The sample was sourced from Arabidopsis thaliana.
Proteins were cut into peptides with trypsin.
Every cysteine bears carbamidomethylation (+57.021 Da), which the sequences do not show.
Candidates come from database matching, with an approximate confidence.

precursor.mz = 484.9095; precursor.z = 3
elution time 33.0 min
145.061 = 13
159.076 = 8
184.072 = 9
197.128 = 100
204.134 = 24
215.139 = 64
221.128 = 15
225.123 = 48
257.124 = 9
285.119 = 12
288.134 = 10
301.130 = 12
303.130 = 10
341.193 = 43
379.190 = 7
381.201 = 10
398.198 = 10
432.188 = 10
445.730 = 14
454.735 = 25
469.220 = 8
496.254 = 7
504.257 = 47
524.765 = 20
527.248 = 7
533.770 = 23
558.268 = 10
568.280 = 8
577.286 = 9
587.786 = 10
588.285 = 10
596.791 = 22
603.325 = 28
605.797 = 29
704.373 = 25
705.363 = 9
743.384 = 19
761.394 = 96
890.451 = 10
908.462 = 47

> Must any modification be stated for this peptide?
No, none to report.

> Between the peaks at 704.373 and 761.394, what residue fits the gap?
The peaks are 57.021 apart, matching glycine (G) with residue mass 57.021.

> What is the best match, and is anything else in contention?
- ELGSGTFGTVYHGK	99%

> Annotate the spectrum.
y2+ (204.134), y3+ (341.193), y4+ (504.257), y5+ (603.325), y6+ (704.373), y7+ (761.394), y7++ (381.201), y8+ (908.462), y8++ (454.735), y10++ (533.770), y11++ (577.286), y12++ (605.797), y7-H2O+ (743.384), y8-H2O+ (890.451), y8-H2O++ (445.730), y9-H2O++ (496.254), y10-H2O++ (524.765), y11-H2O++ (568.280), y12-H2O++ (596.791), b2-H2O+ (225.123), b6-H2O+ (527.248), a2+ (215.139), internal GS (145.061), internal GT (159.076), internal YH (301.130), internal GSGT (303.130)

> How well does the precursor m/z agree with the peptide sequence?
With a calculated m/z of 484.9088, the error comes to +1.5 ppm.

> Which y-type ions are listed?
y2, y3, y4, y5, y6, y7, y8, y10, y11 and y12.